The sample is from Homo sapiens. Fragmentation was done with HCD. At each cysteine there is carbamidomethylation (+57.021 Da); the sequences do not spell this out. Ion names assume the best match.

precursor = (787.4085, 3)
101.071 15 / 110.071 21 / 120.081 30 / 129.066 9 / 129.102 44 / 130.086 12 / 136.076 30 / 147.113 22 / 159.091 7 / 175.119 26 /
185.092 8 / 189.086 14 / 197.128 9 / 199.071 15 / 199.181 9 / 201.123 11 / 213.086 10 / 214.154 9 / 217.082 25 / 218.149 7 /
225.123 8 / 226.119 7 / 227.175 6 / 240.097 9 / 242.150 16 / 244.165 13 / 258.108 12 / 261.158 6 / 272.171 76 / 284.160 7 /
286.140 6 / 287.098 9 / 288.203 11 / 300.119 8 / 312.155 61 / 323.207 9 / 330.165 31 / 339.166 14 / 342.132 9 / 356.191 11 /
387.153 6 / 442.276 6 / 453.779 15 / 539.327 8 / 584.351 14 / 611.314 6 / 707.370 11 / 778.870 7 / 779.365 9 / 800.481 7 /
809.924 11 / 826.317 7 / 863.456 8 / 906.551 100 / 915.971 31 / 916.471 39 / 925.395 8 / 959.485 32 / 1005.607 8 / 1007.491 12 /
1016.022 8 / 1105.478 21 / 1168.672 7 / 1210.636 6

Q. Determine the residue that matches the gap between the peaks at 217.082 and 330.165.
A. The gap comes to 113.083. The residue that fits is leucine or isoleucine (L/I), residue mass 113.084.

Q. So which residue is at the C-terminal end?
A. Arginine, R.

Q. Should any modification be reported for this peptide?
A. No reportable modification.

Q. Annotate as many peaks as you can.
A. 175.119 y1, 584.351 y5, 906.551 y8, 453.779 y8^2, 1168.672 y10, 809.924 y14^2, 915.971 y16^2, 959.485 y17^2, 1016.022 y18^2, 217.082 b2, 330.165 b3, 199.071 b2-H2O, 312.155 b3-H2O, 189.086 a2, 185.092 internal SP, 197.128 internal VP, 199.181 internal LL-CO, 201.123 internal LS, 213.086 internal PD, 227.175 internal LL, 300.119 internal SPD, 323.207 internal PPK, 387.153 internal SPDS, 120.081 imm. F, 136.076 imm. Y, 916.471 y16^2 iso1

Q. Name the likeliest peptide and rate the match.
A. DTLLSPDSSFEYVPPKPKPSR [0.99]

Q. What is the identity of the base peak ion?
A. The peak at m/z 906.551 is the ion y8, which here means the last 8 residues (PPKPKPSR), charge 1+.